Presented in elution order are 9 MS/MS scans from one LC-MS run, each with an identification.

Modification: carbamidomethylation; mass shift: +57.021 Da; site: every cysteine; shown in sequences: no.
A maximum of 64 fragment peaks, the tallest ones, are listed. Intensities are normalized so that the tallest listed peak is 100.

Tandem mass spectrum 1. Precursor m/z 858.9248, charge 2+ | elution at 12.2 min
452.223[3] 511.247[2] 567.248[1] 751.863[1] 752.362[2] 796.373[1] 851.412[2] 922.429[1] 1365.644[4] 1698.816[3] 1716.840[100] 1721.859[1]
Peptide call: ITHHANYSLIDYNR
Posterior probability: 0.90
Elemental formula: C76H113N23O23
Calculated monoisotopic mass: 1715.8380 Da
Intensity explained: 91%
Backbone bonds with an ion: 4 of 13
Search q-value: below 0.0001
Explained peaks: 1716.840 (precursor); 1365.644 (y11); 452.223 (y3); 752.362 (y12++ iso1); 751.863 (y12++); 567.248 (y4)

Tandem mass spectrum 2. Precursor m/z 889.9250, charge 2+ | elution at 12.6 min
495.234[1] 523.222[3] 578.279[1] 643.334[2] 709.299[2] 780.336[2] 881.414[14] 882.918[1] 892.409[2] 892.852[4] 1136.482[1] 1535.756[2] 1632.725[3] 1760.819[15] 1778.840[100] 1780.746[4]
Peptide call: QDAAHWAEVQPDGQVK
Posterior probability: 0.90
Elemental formula: C77H115N23O26
Calculated monoisotopic mass: 1777.8384 Da
Intensity explained: 72%
Backbone bonds with an ion: 6 of 15
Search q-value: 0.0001
Explained peaks: 1778.840 (precursor); 523.222 (b5); 1632.725 (b15); 643.334 (y6); 709.299 (b6); 1535.756 (y14); 780.336 (b7)

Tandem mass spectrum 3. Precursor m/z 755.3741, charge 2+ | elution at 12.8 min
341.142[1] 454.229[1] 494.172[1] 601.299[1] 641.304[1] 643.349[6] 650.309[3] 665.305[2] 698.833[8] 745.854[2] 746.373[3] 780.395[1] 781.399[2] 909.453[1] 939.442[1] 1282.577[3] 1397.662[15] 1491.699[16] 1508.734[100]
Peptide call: LPQDFEHAVNSPR
Posterior probability: 0.90
Elemental formula: C66H100N20O21
Calculated monoisotopic mass: 1508.7372 Da
Intensity explained: 17%
Backbone bonds with an ion: 5 of 12
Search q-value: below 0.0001
Explained peaks: 698.833 (y12++); 643.349 (y6); 1282.577 (y11-NH3); 650.309 (y11++); 746.373 (precursor-H2O++); 601.299 (b5); 909.453 (y8); 454.229 (b4); 641.304 (y11-H2O++)

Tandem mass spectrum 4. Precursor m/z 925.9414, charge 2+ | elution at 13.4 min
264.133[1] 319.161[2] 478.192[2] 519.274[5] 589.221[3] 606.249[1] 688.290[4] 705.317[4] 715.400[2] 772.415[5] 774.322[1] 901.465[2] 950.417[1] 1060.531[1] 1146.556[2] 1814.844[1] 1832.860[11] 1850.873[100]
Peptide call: QYGEQVSSAEGPVSIDGK
Posterior probability: 0.90
Elemental formula: C78H123N21O31
Calculated monoisotopic mass: 1849.8694 Da
Intensity explained: 90%
Backbone bonds with an ion: 8 of 17
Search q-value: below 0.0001
Explained peaks: 1850.873 (precursor); 519.274 (y5); 772.415 (y8); 688.290 (b6-NH3); 705.317 (b6); 589.221 (b5-NH3); 478.192 (b4); 319.161 (y3); 901.465 (y9); 715.400 (y7); 1146.556 (y12); 606.249 (b5); 950.417 (b9); 264.133 (a2)

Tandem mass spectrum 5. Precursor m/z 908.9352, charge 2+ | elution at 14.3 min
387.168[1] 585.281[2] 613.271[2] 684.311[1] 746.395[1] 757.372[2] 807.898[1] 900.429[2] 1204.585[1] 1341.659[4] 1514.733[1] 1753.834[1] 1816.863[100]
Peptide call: AMTTAHAGACVLLTEDR
Posterior probability: 0.90
Elemental formula: C74H125N23O26S2
Calculated monoisotopic mass: 1815.8608 Da
Intensity explained: 98%
Backbone bonds with an ion: 6 of 16
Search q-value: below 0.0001
Explained peaks: 1816.863 (precursor); 1341.659 (y12); 900.429 (precursor-NH3++); 613.271 (b6); 585.281 (a6); 757.372 (y14++); 684.311 (b7); 807.898 (y15++); 1204.585 (y11); 746.395 (y6); 387.168 (b4-H2O)

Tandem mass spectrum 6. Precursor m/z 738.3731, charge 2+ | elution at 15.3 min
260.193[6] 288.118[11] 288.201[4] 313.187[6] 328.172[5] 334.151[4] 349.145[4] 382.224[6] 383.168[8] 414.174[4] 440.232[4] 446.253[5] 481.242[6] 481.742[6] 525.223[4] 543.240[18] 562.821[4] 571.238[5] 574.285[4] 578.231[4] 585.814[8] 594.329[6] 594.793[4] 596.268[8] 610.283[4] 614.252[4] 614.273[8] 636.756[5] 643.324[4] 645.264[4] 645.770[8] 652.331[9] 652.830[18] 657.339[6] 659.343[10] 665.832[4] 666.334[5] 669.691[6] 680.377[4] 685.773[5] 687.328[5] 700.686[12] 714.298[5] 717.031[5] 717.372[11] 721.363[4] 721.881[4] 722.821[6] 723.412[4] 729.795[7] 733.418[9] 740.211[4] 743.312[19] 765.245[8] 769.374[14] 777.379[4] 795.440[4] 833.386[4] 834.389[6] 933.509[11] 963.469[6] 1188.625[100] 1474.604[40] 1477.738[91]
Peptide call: TADPSAAEAM[+15.9949]IAAIK
Posterior probability: 0.90
Elemental formula: C62H106N16O23S
Calculated monoisotopic mass: 1474.7337 Da
Intensity explained: 34%
Backbone bonds with an ion: 6 of 14
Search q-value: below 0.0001
Explained peaks: 1188.625 (y12); 743.312 (b8); 543.240 (b6); 288.118 (b3); 933.509 (y9); 733.418 (y7); 652.331 (y13++); 614.273 (b7); 585.814 (y12-H2O++); 596.268 (b7-H2O); 260.193 (y2); 643.324 (y13-H2O++); 525.223 (b6-H2O)

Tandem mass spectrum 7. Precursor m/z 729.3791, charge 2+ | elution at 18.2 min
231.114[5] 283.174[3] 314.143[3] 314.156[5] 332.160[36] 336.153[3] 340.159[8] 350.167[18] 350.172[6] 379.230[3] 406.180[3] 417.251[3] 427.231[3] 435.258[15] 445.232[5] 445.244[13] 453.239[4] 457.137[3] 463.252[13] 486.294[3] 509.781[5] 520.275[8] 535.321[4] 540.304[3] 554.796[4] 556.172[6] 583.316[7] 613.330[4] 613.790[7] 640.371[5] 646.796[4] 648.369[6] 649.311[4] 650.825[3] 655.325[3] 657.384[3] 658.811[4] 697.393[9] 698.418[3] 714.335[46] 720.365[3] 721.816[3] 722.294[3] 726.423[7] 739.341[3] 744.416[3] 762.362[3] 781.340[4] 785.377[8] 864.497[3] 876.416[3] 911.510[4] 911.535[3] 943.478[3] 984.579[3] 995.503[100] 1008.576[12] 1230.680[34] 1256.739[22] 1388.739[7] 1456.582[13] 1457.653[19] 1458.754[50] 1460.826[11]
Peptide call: FTTIPLAPNPACR
Posterior probability: 0.90
Elemental formula: C65H104N18O18S
Calculated monoisotopic mass: 1456.7497 Da
Intensity explained: 43%
Backbone bonds with an ion: 5 of 12
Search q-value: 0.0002
Explained peaks: 995.503 (y9); 714.335 (y6); 332.160 (b3-H2O); 435.258 (a4); 463.252 (b4); 445.244 (b4-H2O); 785.377 (y7); 726.423 (b7-H2O); 350.172 (b3); 231.114 (b2-H2O); 554.796 (y10++); 744.416 (b7); 379.230 (PLAP internal); 406.180 (y3); 720.365 (precursor-H2O++)

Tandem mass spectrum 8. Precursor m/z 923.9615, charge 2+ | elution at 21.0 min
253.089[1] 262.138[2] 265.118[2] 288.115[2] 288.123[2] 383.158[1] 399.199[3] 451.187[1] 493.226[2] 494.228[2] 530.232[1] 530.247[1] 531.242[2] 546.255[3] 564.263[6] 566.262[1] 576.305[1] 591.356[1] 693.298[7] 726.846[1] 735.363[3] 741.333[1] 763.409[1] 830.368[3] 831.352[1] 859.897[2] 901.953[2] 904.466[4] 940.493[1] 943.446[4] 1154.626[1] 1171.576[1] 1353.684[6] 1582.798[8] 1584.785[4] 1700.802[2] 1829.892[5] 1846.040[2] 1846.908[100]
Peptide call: TYIDALNIIHYMHDK
Posterior probability: 0.99
Elemental formula: C84H127N21O24S
Calculated monoisotopic mass: 1845.9084 Da
Intensity explained: 78%
Backbone bonds with an ion: 11 of 14
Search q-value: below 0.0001
Explained peaks: 1846.908 (precursor); 1582.798 (y13); 693.298 (y5); 564.263 (b5); 943.446 (y7); 904.466 (b8); 830.368 (y6); 546.255 (b5-H2O); 399.199 (y3); 735.363 (y12++); 262.138 (y2); 265.118 (b2); 1700.802 (b14); 493.226 (b4); 530.232 (y4); 1154.626 (b10); 726.846 (y12-NH3++)

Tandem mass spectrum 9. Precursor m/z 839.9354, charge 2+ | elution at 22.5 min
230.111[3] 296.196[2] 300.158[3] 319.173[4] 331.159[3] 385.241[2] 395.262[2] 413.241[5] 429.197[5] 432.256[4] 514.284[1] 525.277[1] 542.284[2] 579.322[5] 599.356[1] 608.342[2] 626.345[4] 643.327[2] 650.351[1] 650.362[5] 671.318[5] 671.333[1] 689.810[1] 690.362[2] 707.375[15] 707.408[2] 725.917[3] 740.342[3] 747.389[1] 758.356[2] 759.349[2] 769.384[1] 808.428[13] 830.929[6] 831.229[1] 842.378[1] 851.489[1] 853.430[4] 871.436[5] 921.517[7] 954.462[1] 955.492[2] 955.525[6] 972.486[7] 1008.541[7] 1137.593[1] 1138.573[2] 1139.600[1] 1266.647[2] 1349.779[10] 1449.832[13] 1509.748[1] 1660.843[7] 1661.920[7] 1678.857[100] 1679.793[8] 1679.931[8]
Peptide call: IGEIEESLTGAFLSGR
Posterior probability: 0.99
Elemental formula: C73H119N19O26
Calculated monoisotopic mass: 1677.8574 Da
Intensity explained: 69%
Backbone bonds with an ion: 11 of 15
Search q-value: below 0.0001
Explained peaks: 1678.857 (precursor); 707.375 (y7); 808.428 (y8); 1008.541 (y10); 972.486 (b9); 921.517 (y9); 830.929 (precursor-H2O++); 413.241 (b4); 871.436 (b8); 671.318 (b6); 579.322 (y5); 429.197 (GEIE internal); 650.362 (y6); 432.256 (y4); 319.173 (y3); 853.430 (b8-H2O); 230.111 (TGA internal); 740.342 (b7-H2O); 300.158 (b3); 758.356 (b7); 690.362 (y13++); 1266.647 (y12); 542.284 (b5); 385.241 (a4); 643.327 (a6); 1137.593 (y11); 954.462 (b9-H2O); 514.284 (a5)

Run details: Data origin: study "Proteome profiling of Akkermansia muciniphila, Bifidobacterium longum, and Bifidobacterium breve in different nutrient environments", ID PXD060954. Biological source: Akkermansia muciniphila ATCC BAA-835. Recorded for this sample: strain: ATCC BAA-835; treatment: monoculture; medium: BHI base medium; material: cell pellet; time: 24 h. The proteins were cleaved with trypsin. What were the spectra measured on? timsTOF Pro.